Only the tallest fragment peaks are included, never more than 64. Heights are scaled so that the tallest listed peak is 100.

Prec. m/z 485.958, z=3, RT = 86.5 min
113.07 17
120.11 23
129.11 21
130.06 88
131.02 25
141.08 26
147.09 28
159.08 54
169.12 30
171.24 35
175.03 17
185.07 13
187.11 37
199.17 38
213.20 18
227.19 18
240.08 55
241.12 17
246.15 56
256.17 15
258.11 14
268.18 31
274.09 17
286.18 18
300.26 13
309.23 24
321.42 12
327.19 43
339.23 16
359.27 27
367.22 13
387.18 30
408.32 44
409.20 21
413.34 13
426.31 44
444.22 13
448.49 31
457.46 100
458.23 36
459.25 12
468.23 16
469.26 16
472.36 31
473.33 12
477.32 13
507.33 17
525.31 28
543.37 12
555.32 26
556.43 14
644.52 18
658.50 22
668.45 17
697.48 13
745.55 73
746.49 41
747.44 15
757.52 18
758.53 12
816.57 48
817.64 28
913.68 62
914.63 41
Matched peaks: 147.09 [y1 +K]; 246.15 [y2 +V]; 359.27 [y3 +I]; 472.36 [y4 +L]; 658.50 [y5 +W]; 745.55 [y6 +S]; 816.57 [y7 +A]; 913.68 [y8 +P]; 457.46 [y8²⁺]; 258.11 [b3 +GTV]; 444.22 [b5 +VS]; 543.37 [b6 +V]; 129.11 [y1-H2O]; 141.08 [b2-H2O]; 339.23 [b4-H2O]; 525.31 [b6-H2O]; 473.33 [y4 iso1]; 746.49 [y6 iso1]; 817.64 [y7 iso1]; 914.63 [y8 iso1]
Assignment: GTVVSVPASWLIVK - 0.99
Chemical formula: C69H114N16O18 | Share of listed intensity explained: 39% | Bonds covered: 10 of 13 | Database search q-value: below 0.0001 | Protein match: Transmembrane protein (TGME49_258870, S8F787) | Protein positions: 550-563 | Residues the ladder does not order: G1-V3, V4-S5

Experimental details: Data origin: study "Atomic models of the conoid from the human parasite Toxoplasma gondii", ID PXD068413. Sample: Toxoplasma gondii. Cleaved with trypsin. The peptides were measured on Orbitrap Eclipse. Expect fragment mass errors of up to 0.5 m/z.